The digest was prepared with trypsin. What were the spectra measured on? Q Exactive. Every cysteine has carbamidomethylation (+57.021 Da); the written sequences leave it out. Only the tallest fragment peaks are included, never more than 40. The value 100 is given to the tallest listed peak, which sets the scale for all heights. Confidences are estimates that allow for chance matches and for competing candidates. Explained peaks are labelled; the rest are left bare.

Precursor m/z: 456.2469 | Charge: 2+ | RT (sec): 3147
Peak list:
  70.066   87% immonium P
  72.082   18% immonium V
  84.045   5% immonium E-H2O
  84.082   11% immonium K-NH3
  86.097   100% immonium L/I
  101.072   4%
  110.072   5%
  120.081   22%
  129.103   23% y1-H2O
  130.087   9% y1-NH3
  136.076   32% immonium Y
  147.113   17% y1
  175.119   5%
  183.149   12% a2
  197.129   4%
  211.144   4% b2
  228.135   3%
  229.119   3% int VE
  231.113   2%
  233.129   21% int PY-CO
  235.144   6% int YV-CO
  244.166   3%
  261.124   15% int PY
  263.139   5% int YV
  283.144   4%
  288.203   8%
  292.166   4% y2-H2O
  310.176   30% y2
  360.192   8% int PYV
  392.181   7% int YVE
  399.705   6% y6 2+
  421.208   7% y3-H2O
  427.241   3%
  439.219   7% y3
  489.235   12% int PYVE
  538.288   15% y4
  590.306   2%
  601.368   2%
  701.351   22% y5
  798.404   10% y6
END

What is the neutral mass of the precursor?
The value is 910.479 Da, the product of (m/z − 1.00728) and 2.

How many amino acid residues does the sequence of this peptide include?
7 residues in total.

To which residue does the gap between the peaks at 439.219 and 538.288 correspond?
The peaks are 99.069 apart, matching valine (V) with residue mass 99.068.

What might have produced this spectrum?
LPYVEYK
Confidence in the match: 0.99